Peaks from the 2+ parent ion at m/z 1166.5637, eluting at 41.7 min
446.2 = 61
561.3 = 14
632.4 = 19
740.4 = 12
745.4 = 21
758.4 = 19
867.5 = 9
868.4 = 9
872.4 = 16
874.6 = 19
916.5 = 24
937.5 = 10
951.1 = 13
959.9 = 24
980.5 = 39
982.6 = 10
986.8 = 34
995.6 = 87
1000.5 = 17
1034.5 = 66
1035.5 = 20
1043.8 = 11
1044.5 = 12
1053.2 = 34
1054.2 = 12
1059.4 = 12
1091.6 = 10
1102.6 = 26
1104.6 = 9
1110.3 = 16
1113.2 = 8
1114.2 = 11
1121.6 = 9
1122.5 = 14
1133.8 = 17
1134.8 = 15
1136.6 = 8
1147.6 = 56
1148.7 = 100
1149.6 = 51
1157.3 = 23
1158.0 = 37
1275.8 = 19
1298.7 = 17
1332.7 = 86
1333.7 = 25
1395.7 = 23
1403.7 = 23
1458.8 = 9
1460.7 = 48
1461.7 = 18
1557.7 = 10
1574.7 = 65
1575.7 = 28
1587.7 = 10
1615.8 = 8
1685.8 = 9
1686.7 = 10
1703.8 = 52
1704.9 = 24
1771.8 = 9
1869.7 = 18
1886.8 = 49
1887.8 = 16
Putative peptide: NLDASKENGAGQIC(cam)ELADALSR
Posterior probability: 99%
Mods: carbamidomethylation on C14
Formula: C94H158N30O37S
Monoisotopic mass: 2331.1125 Da
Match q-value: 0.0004
Residues whose order the peaks leave open: N1-L2, G11-Q12, A19-R22
Ions assigned:
446.2 = 61 <y4>
561.3 = 14 <y5>
632.4 = 19 <y6>
740.4 = 12 <b7-H2O>
745.4 = 21 <y7>
758.4 = 19 <b7>
867.5 = 9 <none>
868.4 = 9 <none>
872.4 = 16 <b8>
874.6 = 19 <y8>
916.5 = 24 <y17(2+)>
937.5 = 10 <none>
951.1 = 13 <y18-H2O(2+)>
959.9 = 24 <y18(2+)>
980.5 = 39 <none>
982.6 = 10 <b10-H2O>
986.8 = 34 <none>
995.6 = 87 <y19(2+)>
1000.5 = 17 <b10>
1034.5 = 66 <y9>
1035.5 = 20 <y9 isotope>
1043.8 = 11 <none>
1044.5 = 12 <none>
1053.2 = 34 <y20(2+)>
1054.2 = 12 <none>
1059.4 = 12 <none>
1091.6 = 10 <none>
1102.6 = 26 <none>
1104.6 = 9 <none>
1110.3 = 16 <none>
1113.2 = 8 <none>
1114.2 = 11 <none>
1121.6 = 9 <none>
1122.5 = 14 <none>
1133.8 = 17 <none>
1134.8 = 15 <none>
1136.6 = 8 <none>
1147.6 = 56 <y10>
1148.7 = 100 <none>
1149.6 = 51 <none>
1157.3 = 23 <none>
1158.0 = 37 <p-H2O(2+)>
1275.8 = 19 <none>
1298.7 = 17 <b13>
1332.7 = 86 <y12>
1333.7 = 25 <y12 isotope>
1395.7 = 23 <none>
1403.7 = 23 <y13>
1458.8 = 9 <b14>
1460.7 = 48 <y14>
1461.7 = 18 <y14 isotope>
1557.7 = 10 <y15-NH3>
1574.7 = 65 <y15>
1575.7 = 28 <y15 isotope>
1587.7 = 10 <b15>
1615.8 = 8 <none>
1685.8 = 9 <y16-H2O>
1686.7 = 10 <none>
1703.8 = 52 <y16>
1704.9 = 24 <y16 isotope>
1771.8 = 9 <b17>
1869.7 = 18 <none>
1886.8 = 49 <b18>
1887.8 = 16 <b18 isotope>

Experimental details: The sample: run type: standard; material: synthetic tryptic peptide pool. MS/MS on Orbitrap Fusion ETD, fragmentation by CID. Fragments were measured at unit resolution, so match them within 0.5 m/z. The sample consists of synthetic peptides.